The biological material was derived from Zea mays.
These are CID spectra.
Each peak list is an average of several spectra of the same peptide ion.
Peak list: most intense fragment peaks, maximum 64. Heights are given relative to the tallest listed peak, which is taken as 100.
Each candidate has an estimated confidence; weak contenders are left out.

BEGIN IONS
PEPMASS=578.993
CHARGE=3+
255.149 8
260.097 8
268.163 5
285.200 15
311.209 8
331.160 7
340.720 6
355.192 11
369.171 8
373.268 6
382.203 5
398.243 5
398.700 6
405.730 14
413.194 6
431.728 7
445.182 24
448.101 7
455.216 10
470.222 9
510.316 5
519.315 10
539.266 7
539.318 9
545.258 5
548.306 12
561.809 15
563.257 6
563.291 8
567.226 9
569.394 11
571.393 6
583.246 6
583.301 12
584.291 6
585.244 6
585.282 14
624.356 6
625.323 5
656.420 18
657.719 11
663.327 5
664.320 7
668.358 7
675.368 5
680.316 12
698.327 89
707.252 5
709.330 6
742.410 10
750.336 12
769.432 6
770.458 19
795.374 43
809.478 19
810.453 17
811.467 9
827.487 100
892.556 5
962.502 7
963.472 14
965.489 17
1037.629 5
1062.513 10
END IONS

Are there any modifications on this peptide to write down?
Yes: deamidation on N5.

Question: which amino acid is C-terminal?
Lysine (K)

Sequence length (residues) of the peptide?
It has 17 residues.

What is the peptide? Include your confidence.
GPISN[Deamidated]IDPIGNSPVIIK (prob. 99%)

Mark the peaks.
268.16 b3
285.20 y5 2+
355.19 b4
373.27 y3
382.20 internal PIGN
405.73 y8-NH3 2+
413.19 internal PISN[Deamidated]
470.22 b5
510.32 y10-H2O 2+
519.32 y10 2+
569.39 y5
583.30 b6
624.36 y12-H2O 2+
656.42 y6
680.32 b7-H2O
698.33 b7
770.46 y7
795.37 b8
809.48 y8-H2O
810.45 y8-NH3
811.47 y8-NH3 isotope
827.49 y8
965.49 b10
1037.63 y10
1062.51 b11-NH3

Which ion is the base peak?
The peak at m/z 827.487 is assigned to y8, which represents the last 8 residues (GNSPVIIK), charge 1+.